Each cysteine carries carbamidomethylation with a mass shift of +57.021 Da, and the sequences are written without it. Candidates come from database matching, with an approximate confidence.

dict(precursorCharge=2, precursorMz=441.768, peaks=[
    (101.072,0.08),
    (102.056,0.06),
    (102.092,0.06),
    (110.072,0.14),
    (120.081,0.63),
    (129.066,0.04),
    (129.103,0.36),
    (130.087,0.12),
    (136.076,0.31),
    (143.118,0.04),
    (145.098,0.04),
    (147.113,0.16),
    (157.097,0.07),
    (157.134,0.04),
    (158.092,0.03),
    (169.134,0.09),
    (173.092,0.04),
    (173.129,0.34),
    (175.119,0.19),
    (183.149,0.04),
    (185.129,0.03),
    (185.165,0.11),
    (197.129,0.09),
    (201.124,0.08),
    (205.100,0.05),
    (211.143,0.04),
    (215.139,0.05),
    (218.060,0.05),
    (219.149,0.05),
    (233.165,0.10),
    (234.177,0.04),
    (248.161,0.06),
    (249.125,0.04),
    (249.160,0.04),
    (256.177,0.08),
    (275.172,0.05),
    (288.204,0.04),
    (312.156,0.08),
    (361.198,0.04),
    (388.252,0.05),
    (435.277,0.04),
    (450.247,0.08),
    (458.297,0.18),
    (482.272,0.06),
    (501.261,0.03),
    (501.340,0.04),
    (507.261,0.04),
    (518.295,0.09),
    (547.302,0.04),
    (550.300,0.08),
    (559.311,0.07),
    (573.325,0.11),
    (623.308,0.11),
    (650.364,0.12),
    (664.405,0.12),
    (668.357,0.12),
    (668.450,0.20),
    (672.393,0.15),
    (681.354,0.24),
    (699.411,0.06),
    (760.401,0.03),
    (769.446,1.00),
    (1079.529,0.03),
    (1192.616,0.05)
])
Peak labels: 147.113 = y1+, 248.161 = y2+, 458.297 = y4+, 573.325 = y5+, 672.393 = y6+, 769.446 = y7+, 211.143 = b2+, 129.103 = y1-H2O+, 130.087 = y1-NH3+, 183.149 = a2+, 312.156 = internal-PVD
Candidate: IPVDPITK
Match probability: 0.99
Mods: none
Molecular formula: C41H71N9O12
Calculated monoisotopic mass: 881.5222 Da
Explained intensity: 32%
Backbone bonds with an ion: 6 of 7
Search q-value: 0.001
Taxon: Trypanosoma brucei
Neutral mass: 881.521 Da

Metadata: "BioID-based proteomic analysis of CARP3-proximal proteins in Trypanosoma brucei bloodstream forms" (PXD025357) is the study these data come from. Species of origin: Trypanosoma brucei. The sample: material: cells; time: bloodstream form. The peptides result from digestion with trypsin. Which instrument? Q Exactive. Fragment m/z values are singly charged equivalents where a charge could be assigned, and as recorded otherwise.